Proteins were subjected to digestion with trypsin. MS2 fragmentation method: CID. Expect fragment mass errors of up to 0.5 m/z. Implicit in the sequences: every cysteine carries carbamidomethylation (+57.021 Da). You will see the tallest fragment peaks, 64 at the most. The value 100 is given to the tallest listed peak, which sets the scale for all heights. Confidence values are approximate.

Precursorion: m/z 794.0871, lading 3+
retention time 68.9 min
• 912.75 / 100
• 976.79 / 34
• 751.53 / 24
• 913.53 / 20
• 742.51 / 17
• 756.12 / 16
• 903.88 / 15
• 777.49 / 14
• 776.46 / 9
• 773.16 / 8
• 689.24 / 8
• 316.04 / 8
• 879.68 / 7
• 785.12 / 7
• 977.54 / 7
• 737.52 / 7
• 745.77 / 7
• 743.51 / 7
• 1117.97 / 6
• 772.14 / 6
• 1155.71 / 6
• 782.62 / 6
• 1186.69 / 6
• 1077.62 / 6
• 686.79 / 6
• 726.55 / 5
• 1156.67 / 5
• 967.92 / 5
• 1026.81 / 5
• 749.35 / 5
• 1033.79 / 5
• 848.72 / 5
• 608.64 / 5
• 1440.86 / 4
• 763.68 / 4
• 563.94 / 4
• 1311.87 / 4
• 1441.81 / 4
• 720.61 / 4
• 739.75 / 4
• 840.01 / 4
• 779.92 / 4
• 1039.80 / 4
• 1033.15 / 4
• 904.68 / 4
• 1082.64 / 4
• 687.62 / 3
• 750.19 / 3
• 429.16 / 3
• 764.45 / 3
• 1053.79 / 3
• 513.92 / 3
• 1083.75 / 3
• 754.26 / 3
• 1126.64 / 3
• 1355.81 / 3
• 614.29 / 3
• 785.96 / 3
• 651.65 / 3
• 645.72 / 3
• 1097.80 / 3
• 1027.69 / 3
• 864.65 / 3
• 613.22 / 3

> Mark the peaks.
{"y6": 742.51, "y7": 879.68, "y8": 1026.81, "y9": 1155.71, "y15(2+)": 912.75, "y16(2+)": 976.79, "y17(2+)": 1033.15, "y18(2+)": 1097.80, "y19(3+)": 756.12, "b3": 316.04, "b4": 429.16, "b10": 1126.64, "b10(2+)": 563.94, "b13(2+)": 751.53, "b18(2+)": 1053.79, "y15-H2O(2+) or y15-NH3(2+)": 903.88, "y6 isotope": 743.51, "y8 isotope": 1027.69, "y9 isotope": 1156.67}

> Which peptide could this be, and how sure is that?
DAEIKPMVNQVEFHPRLTQK
Confidence in the match: 0.99
Other candidates: none

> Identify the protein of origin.
Glyoxal reductase (yvgN, O32210), residues 154 to 173.

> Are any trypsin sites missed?
The missed-cleavage count is 1, with no cut after R16.

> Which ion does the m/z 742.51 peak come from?
The m/z 742.51 peak is y6, meaning the last 6 residues (PRLTQK), charge 1+.

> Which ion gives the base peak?
The peak at m/z 912.75 is the ion y15(2+), which here means the last 15 residues (PMVNQVEFHPRLTQK), charge 2+.